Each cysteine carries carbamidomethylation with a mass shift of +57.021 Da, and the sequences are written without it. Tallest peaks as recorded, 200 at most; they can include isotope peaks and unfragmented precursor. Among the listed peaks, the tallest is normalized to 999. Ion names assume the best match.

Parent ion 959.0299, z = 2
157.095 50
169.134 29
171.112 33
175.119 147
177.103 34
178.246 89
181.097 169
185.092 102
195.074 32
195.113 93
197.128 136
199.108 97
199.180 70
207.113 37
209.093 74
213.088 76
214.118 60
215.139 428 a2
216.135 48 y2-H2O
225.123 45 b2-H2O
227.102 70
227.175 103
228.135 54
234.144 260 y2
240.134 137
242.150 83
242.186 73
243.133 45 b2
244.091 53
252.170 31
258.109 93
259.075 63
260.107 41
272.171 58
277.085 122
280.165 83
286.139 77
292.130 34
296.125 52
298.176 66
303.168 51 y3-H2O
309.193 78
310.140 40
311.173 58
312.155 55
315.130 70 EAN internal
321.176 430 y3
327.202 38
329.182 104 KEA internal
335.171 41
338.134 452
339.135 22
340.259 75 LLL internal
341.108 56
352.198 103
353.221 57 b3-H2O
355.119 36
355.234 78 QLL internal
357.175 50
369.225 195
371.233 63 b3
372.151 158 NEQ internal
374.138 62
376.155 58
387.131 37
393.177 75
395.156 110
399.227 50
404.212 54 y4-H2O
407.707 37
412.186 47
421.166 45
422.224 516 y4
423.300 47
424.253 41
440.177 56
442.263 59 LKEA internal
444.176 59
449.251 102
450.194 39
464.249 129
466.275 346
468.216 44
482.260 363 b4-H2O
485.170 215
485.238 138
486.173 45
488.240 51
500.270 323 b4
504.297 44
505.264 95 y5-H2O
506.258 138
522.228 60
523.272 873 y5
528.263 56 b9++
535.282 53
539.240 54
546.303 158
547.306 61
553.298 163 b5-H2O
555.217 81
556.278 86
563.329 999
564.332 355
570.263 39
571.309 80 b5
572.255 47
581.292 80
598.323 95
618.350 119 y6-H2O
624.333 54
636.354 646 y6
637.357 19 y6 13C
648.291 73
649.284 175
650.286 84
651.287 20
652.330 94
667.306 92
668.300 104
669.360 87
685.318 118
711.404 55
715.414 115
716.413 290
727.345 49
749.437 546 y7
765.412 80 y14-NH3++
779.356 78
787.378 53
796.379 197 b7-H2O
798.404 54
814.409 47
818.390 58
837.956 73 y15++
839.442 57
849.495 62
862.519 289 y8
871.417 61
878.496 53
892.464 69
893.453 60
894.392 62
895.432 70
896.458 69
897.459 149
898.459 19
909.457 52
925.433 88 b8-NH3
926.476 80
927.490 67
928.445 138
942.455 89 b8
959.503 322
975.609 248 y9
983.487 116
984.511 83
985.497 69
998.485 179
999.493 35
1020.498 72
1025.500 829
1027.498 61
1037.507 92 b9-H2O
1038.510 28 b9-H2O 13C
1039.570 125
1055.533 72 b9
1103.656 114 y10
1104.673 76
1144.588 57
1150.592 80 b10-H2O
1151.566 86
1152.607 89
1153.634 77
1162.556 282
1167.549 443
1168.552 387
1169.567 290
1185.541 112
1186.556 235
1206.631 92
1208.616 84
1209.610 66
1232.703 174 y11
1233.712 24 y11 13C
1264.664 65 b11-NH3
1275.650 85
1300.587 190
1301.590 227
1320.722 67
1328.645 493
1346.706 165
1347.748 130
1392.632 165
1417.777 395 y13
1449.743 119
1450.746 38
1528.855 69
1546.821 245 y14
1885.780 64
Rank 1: ELKEANEQLLLLTTSSK (prob. 99%)
Mods: none

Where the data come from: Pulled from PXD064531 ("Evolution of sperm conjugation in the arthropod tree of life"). Experimental condition: organism: Cuerna striata; material: spermatostyles (pooled from several males); extract: SDS-PAGE gel slice, in-gel tryptic digest; fraction: gel slice 2. Protein cleavage by trypsin. These spectra were measured on Orbitrap Fusion Lumos.